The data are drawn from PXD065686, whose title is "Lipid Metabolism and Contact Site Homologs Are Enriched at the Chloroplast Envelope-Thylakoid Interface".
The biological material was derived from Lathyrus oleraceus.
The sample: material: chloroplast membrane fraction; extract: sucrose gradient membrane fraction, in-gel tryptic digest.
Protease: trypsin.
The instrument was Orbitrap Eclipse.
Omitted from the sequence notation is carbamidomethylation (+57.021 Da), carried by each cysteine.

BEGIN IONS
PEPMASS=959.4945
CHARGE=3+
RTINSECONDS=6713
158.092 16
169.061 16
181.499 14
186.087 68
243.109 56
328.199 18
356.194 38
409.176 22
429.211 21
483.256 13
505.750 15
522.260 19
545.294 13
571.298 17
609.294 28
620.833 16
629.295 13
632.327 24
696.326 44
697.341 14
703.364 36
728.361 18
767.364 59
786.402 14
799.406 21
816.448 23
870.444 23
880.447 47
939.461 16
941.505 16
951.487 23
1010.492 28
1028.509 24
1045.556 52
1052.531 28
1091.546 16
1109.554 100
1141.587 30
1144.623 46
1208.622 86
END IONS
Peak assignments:
mz,ion
409.176,y3
522.260,y4
609.294,y5
696.326,y6
767.364,y7
880.447,y8
951.487,y9
1052.531,y10
1109.554,y11
1208.622,y12
186.087,b2
243.109,b3
356.194,b4
629.295,b7
728.361,b8
1028.509,b12
1141.587,b13
545.294,y5-CH4SO
632.327,y6-CH4SO
703.364,y7-CH4SO
816.448,y8-CH4SO
1045.556,y11-CH4SO
1091.546,y11-H2O
1144.623,y12-CH4SO
169.061,b2-NH3
939.461,b11-H2O
1010.492,b12-H2O
158.092,a2
328.199,a4
First choice: NAGIASDVAASALVGASNVVGTAIASSLM(ox)DK
Probability correct: 99%
Mods: oxidation on M29
Calculated monoisotopic mass: 2875.4597 Da
Organism: Pisum sativum
Observed mass: 2875.462 Da
Order not fixed by the main ion series: N1-A2, A5-D7, A9-A12, V14-V19, M29-K31